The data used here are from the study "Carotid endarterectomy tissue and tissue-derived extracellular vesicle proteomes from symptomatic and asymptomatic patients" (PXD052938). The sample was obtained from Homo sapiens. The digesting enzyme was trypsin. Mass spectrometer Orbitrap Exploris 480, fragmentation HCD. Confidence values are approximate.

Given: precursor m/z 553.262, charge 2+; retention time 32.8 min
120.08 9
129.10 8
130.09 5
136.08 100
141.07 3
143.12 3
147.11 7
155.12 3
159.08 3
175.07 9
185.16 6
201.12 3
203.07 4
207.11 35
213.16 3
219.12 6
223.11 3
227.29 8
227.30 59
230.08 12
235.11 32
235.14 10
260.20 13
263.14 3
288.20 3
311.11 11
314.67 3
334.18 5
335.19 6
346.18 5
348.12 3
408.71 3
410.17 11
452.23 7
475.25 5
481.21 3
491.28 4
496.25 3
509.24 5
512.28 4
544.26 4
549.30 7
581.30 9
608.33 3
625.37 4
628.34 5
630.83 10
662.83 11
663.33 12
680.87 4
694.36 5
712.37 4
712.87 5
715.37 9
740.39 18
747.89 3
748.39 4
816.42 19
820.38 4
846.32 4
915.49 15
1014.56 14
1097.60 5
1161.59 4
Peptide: DSYDLHDLK, firm, 99%
Mods: none | Matched intensity: 32% | Bond coverage: 6 of 8 | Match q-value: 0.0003 | Stretches of unproven order: D1-S2, H6-D7
Annotation: y1-H2O = 129.10; y1-NH3 = 130.09; immonium Y = 136.08; y1 = 147.11; a2 = 175.07; b2 = 203.07; y2 = 260.20; b3-H2O = 348.12; y7 2+ = 452.23; internal DLHD = 481.21; y4 = 512.28; precursor-H2O 2+ = 544.26; y5-NH3 = 608.33; y5 = 625.37; y6 = 740.39; b7 = 846.32
Probable co-eluting peptide: YAVYM(+15.99)VVTSHGVSTK, charge 3, m/z 553.28; its peaks: b2 = 235.11; b3 = 334.18; y3 = 335.19; y5 = 491.28; y6 = 628.34; y7 = 715.37; y8 = 816.42; y9 = 915.49; y10 = 1014.56; y11 = 1161.59